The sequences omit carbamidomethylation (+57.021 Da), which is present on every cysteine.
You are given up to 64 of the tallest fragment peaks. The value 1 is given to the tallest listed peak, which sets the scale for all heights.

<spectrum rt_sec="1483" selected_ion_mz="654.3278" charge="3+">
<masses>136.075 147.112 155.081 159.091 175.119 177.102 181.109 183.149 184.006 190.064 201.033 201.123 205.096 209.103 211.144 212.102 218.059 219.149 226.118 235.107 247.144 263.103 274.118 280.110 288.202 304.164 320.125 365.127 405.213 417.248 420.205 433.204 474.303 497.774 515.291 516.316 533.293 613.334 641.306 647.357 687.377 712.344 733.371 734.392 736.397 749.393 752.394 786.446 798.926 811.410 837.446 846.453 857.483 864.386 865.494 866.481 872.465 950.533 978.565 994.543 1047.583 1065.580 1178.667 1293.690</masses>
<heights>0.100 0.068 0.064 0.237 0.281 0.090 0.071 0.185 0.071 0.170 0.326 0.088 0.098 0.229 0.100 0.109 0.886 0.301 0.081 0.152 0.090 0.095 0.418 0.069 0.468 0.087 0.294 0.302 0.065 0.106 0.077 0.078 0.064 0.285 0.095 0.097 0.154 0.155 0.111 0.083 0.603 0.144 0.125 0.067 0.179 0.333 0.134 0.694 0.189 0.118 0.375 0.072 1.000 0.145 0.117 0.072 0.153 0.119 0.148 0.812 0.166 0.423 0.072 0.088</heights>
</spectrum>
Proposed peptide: GCFVGFDLAHAVGNVELR
Confidence: confident
Close rivals: -
PTMs: only the fixed ones | Monoisotopic mass: 1959.9625 Da | Explained intensity: 67% | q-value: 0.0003 | Source protein: Kynureninase (Kynu, Q9CXF0) | Residues: 244-261 | Protein's organism: Mus musculus | Measured neutral mass: 1959.962 Da | Order not fixed by the main ion series: G1-C2, G5-F6, G13-N14
Assigned peaks:
175.12 → y1+ +R
288.20 → y2+ +L
417.25 → y3+ +E
516.32 → y4+ +V
687.38 → y6+ +GN
786.45 → y7+ +V
857.48 → y8+ +A
994.54 → y9+ +H
497.77 → y9++
1065.58 → y10+ +A
533.29 → y10++
1178.67 → y11+ +L
1293.69 → y12+ +D
749.39 → y14++ +GF
798.93 → y15++ +V
872.47 → y16++ +F
218.06 → b2+ +GC
365.13 → b3+ +F
613.33 → y5-NH3+
190.06 → a2+
177.10 → int GF-CO
181.11 → int AH-CO
205.10 → int GF
209.10 → int AH
219.15 → int FV-CO
235.11 → int FD-CO
247.14 → int FV
263.10 → int FD
304.16 → int FVG
320.13 → int GFD
433.20 → int GFDL

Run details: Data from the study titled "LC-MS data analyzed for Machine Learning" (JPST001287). The biological material was derived from Mus musculus. The sample: strain: C57BL/6; material: liver; health: healthy adult male; extract: tryptic and Lys-C peptides. Proteins were cut into peptides with trypsin. The mass spectrometer was Q Exactive.